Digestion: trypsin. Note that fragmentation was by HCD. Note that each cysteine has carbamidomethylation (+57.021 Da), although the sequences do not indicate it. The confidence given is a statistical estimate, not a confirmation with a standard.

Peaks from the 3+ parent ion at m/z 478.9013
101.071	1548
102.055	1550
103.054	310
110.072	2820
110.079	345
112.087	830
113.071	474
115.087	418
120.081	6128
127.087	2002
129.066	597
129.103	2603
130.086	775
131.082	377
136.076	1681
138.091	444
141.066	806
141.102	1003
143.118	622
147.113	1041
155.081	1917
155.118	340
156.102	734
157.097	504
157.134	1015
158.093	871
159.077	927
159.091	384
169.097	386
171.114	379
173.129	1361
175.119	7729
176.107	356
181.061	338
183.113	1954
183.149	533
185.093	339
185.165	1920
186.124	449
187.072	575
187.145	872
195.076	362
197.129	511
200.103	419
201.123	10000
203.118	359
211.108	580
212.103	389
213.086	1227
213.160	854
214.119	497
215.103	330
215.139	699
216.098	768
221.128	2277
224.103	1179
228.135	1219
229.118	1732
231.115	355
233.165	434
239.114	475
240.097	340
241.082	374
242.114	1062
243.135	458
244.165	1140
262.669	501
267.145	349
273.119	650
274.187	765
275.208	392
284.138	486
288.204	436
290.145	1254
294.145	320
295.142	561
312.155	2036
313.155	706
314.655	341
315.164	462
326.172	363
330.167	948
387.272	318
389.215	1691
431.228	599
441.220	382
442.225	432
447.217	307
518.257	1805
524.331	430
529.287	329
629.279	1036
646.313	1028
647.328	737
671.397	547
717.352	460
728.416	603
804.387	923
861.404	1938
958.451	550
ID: DLTFPGSAQEVDR (prob. 0.99)
Modified residues: none
Calculated mass: 1433.6787 Da
Intensity explained: 56%
Backbone bonds with an ion: 11 of 12
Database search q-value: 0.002
Measured neutral mass: 1433.682 Da
Order not fixed by the main ion series: D1-L2
Assignments: 101.071: Imm-Q, 102.055: Imm-E, 112.087: Imm-R-NH3, 120.081: Imm-F, 127.087: internal-PG-CO, 131.082: internal-SA-CO, 141.066: internal-SA-H2O, 155.081: internal-PG, 158.093: y1-NH3, 159.077: internal-SA, 175.119: y1, 187.145: internal-LT-CO, 197.129: internal-LT-H2O, 200.103: internal-AQ, 201.123: a2, 211.108: b2-H2O, 215.103: internal-VD, 215.139: internal-LT, 216.098: internal-GSA, 224.103: internal-PGS-H2O, 229.118: b2, 242.114: internal-PGS, 273.119: y2-NH3, 290.145: y2, 312.155: b3-H2O, 314.655: y5-H2O²⁺, 330.167: b3, 389.215: y3, 518.257: y4, 629.279: y5-NH3, 646.313: y5, 717.352: y6, 804.387: y7, 861.404: y8, 958.451: y9